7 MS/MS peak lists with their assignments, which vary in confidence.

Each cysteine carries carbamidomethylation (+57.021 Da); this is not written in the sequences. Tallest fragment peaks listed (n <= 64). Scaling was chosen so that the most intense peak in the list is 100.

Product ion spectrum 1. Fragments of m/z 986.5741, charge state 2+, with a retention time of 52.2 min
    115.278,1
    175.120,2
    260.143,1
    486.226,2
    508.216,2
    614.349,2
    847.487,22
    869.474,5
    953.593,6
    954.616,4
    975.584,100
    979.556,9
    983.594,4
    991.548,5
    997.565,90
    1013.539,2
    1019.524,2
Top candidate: AFHRASLLTVHKVVHTR
Certainty: tentative, 60%
Fragment ions:
m/z 175.120: y1
m/z 975.584: y8
m/z 979.556: b9-H2O
m/z 997.565: b9

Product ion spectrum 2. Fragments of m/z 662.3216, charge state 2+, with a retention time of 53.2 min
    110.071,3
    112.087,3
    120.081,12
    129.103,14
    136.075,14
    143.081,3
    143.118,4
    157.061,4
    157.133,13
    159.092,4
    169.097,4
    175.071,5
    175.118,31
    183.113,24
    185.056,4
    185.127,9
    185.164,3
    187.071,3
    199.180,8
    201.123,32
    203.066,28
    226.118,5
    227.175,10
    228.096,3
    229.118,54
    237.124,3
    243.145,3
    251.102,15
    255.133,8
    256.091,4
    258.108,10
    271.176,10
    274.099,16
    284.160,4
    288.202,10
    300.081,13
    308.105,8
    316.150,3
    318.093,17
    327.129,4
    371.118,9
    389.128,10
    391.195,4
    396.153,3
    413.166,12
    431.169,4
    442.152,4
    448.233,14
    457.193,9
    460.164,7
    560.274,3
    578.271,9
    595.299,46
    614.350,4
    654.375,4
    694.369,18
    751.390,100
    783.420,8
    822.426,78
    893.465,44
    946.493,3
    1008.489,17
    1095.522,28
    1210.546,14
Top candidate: LDSDAAGVFCIR
Certainty: firm, 99%
Fragment ions:
m/z 112.087: Imm-R-NH3
m/z 120.081: Imm-F
m/z 143.081: int(AA)
m/z 175.071: int(DS-CO)
m/z 175.118: y1
m/z 185.056: int(DS-H2O)
m/z 187.071: int(DA)
m/z 201.123: a2
m/z 203.066: int(DS)
m/z 229.118: b2
m/z 258.108: int(DAA)
m/z 271.176: y2-NH3
m/z 288.202: y2
m/z 300.081: int(DSD-H2O)
m/z 308.105: int(FC)
m/z 316.150: b3
m/z 318.093: int(DSD)
m/z 389.128: int(DSDA)
m/z 413.166: b4-H2O
m/z 448.233: y3
m/z 578.271: y4-NH3
m/z 595.299: y4
m/z 694.369: y5
m/z 751.390: y6
m/z 822.426: y7
m/z 893.465: y8
m/z 1008.489: y9
m/z 1095.522: y10
m/z 1210.546: y11

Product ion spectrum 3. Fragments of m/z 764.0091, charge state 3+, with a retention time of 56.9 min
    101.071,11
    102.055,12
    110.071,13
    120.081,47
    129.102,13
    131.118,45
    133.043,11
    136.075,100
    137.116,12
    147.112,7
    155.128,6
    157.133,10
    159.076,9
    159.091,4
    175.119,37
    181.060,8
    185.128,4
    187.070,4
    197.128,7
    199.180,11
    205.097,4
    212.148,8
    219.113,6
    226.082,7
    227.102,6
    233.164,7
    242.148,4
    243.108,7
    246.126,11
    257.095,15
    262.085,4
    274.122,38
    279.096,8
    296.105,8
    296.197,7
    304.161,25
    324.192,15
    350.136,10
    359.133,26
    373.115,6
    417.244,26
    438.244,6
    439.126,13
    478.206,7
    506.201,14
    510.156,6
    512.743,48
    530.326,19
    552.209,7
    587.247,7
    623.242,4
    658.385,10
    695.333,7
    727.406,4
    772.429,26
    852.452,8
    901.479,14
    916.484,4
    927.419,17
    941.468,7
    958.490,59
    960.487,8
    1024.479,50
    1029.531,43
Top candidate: LCYDAFTENM(+15.99)AGENQLLER
Certainty: firm, 99%
Fragment ions:
m/z 101.071: Imm-Q
m/z 102.055: Imm-E
m/z 120.081: Imm-F
m/z 133.043: Imm-C(cam)
m/z 136.075: Imm-Y
m/z 159.076: int(DA-CO)
m/z 175.119: y1
m/z 187.070: int(DA)
m/z 219.113: int(AF)
m/z 242.148: int(QL)
m/z 243.108: int(NQ)
m/z 246.126: a2
m/z 262.085: int(NM(+15.99))
m/z 274.122: b2
m/z 279.096: int(YD)
m/z 304.161: y2
m/z 350.136: int(YDA)
m/z 417.244: y3
m/z 439.126: int(CYD)
m/z 530.326: y4
m/z 552.209: b4
m/z 623.242: b5
m/z 658.385: y5
m/z 772.429: y6
m/z 901.479: y7
m/z 927.419: y16++
m/z 941.468: y8-NH3
m/z 958.490: y8
m/z 1029.531: y9

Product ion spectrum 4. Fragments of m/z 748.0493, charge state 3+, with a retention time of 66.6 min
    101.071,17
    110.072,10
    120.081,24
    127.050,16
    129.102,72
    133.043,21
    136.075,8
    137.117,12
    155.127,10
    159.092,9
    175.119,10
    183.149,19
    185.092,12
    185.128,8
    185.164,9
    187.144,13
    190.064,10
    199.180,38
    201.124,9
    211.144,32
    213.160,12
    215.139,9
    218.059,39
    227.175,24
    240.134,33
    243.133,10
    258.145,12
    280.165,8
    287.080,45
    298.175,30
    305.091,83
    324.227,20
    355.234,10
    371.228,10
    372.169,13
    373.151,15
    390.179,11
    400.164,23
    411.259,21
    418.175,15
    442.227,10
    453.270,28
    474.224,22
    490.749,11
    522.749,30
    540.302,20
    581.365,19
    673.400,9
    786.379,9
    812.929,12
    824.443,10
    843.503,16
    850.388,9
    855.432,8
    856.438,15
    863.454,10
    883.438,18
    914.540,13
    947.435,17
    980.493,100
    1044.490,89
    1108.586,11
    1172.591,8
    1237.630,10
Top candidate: CGSLLSPLLEKPPPSWSAM(+15.99)R
Certainty: firm, 98%
Fragment ions:
m/z 133.043: a1
m/z 159.092: Imm-W
m/z 175.119: y1
m/z 190.064: a2
m/z 218.059: b2
m/z 240.134: int(GSL-H2O)
m/z 258.145: int(GSL)
m/z 280.165: int(LSP-H2O)
m/z 287.080: b3-H2O
m/z 298.175: int(LSP)
m/z 305.091: b3
m/z 324.227: int(PLL)
m/z 371.228: int(LEK)
m/z 390.179: a4
m/z 400.164: b4-H2O
m/z 411.259: int(LLSP)
m/z 418.175: b4
m/z 442.227: y8-CH4SO++
m/z 453.270: int(PLLE)
m/z 474.224: y8++
m/z 490.749: y9-CH4SO++
m/z 522.749: y9++
m/z 581.365: int(PLLEK)
m/z 812.929: y14++
m/z 824.443: y15-CH4SO++
m/z 850.388: y7
m/z 856.438: y15++
m/z 883.438: y8-CH4SO
m/z 947.435: y8
m/z 980.493: y9-CH4SO
m/z 1044.490: y9
m/z 1108.586: y10-CH4SO
m/z 1172.591: y10
m/z 1237.630: y11-CH4SO

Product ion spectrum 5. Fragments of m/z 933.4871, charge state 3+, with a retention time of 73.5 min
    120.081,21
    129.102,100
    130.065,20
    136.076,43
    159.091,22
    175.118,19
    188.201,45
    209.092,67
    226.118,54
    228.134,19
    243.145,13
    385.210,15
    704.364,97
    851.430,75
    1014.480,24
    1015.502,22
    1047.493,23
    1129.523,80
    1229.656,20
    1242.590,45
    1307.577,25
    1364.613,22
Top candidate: no peptide assigned

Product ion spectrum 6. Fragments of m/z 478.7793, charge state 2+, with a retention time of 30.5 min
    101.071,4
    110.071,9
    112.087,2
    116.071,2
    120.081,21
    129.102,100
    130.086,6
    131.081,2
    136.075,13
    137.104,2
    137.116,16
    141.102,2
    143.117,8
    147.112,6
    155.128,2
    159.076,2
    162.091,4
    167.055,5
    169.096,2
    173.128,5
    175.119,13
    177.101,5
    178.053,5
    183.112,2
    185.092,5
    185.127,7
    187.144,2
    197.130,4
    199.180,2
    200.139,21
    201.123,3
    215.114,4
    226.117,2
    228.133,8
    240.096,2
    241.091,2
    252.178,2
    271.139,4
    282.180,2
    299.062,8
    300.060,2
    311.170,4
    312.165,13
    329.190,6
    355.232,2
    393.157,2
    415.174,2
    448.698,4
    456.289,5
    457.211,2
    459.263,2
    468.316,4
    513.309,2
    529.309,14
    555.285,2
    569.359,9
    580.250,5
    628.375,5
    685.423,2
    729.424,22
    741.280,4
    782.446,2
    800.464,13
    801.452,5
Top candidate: not identified

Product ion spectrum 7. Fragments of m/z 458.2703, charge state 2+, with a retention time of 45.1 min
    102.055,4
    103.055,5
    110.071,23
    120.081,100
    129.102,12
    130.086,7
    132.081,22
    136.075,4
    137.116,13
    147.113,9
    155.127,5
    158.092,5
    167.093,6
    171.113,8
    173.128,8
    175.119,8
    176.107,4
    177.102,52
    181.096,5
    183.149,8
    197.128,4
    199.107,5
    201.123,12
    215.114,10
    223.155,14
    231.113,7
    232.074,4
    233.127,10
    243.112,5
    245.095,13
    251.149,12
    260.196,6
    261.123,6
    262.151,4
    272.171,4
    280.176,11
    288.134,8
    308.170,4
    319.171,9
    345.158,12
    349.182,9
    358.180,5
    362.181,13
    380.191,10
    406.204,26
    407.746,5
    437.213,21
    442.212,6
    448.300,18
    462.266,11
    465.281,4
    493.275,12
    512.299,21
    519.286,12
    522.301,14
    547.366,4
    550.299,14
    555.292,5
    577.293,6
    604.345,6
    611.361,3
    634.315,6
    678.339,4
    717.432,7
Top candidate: TPLCAILK
Certainty: fair, 80%
Fragment ions:
m/z 129.102: y1-H2O
m/z 130.086: y1-NH3
m/z 147.113: y1
m/z 171.113: a2
m/z 181.096: b2-H2O
m/z 199.107: b2
m/z 260.196: y2
m/z 407.746: y7++
m/z 604.345: y5
m/z 717.432: y6

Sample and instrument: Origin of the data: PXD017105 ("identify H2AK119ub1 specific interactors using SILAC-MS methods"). Source organism: Homo sapiens. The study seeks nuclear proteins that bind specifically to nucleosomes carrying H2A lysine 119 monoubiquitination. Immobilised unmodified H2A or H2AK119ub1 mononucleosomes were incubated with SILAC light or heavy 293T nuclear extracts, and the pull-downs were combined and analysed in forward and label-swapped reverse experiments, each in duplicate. Conditions of this sample: strain: HEK293T; material: nuclear extract pull-down; extract: mononucleosome pull-down, in-gel digest; bait: H2AK119ub1 mononucleosome and unmodified H2A mononucleosome mixed. Proteins were cut into peptides with trypsin. Instrument: Q Exactive (fragmentation by HCD).